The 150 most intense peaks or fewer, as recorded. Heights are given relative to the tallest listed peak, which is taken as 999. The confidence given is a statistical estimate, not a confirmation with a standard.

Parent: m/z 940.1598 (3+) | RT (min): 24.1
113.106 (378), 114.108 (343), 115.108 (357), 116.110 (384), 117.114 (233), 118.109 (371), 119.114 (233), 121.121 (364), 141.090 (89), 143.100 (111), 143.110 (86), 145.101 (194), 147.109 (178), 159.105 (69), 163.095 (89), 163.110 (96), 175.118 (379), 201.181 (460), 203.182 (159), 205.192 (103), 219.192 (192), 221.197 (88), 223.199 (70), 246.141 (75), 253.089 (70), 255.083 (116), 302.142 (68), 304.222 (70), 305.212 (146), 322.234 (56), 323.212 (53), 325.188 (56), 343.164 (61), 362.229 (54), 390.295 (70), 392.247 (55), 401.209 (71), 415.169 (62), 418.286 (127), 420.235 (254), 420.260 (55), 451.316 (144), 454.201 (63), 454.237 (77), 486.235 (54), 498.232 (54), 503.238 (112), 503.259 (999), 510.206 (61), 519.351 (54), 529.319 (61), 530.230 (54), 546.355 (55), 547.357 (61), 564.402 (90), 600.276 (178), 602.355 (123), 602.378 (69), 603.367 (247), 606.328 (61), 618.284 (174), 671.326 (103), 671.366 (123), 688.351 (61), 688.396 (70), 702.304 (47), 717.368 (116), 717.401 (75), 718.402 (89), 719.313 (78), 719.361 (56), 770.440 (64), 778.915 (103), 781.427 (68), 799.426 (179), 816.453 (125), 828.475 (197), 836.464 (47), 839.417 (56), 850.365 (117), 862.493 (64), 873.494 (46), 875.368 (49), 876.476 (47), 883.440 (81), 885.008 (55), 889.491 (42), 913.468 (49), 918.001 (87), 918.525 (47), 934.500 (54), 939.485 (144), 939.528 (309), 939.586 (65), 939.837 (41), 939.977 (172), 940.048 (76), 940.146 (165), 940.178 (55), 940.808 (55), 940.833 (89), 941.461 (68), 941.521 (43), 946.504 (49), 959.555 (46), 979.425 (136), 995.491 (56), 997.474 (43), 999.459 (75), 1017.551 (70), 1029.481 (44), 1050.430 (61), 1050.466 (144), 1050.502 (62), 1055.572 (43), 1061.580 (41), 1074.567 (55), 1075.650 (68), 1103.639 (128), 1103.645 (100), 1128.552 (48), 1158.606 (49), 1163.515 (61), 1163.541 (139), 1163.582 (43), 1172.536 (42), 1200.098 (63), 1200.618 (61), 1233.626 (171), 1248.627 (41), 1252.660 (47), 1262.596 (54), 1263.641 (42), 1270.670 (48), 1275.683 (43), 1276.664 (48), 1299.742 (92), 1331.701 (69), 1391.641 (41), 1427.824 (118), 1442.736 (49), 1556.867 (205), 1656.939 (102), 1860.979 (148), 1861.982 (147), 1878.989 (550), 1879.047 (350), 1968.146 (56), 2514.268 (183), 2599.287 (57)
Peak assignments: 113.106 (reporter) | 114.108 (reporter) | 115.108 (reporter) | 116.110 (reporter) | 117.114 (reporter) | 118.109 (reporter) | 119.114 (reporter) | 121.121 (reporter) | 175.118 (y1) | 305.212 (tag ion) | 325.188 (int. PVQ) | 392.247 (a1) | 420.235 (b1) | 486.235 (y5-NH3) | 503.259 (y5) | 600.276 (y6-H2O) | 618.284 (y6) | 702.304 (y7-NH3) | 828.475 (b9++) | 850.365 (y8) | 885.008 (b10++) | 934.500 (precursor-NH3+++) | 979.425 (y9) | 1050.466 (y10) | 1074.567 (y17++) | 1075.650 (a4) | 1103.639 (b4) | 1158.606 (b15++) | 1163.541 (y11) | 1200.098 (y19++) | 1262.596 (y12) | 1299.742 (b6) | 1391.641 (y13) | 1427.824 (b7) | 1556.867 (b8)
Best match: (itraq8)-DHNK(itraq8)PVQEVIAEMTN(deam)GGVDR
Confidence: near certain, 99%
Chemical formula: C105[13C]14H196N34[15N]2O40S
Calculated mass: 2817.4541 Da
Precursor error: +1.2 ppm
Share of listed intensity explained: 39%
Order not shown by the fragments: H2-N3, P5-V6, M13-T14, G16-D19

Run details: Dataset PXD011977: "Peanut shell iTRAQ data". Organism(s): Arachis hypogaea. Experimental condition: run type: fraction series; material: shell; extract: high-pH reversed-phase peptide fraction; itraq channels: mixed treatment conditions. The peptides result from digestion with trypsin. The mass spectrometer used for acquisition was TripleTOF 5600.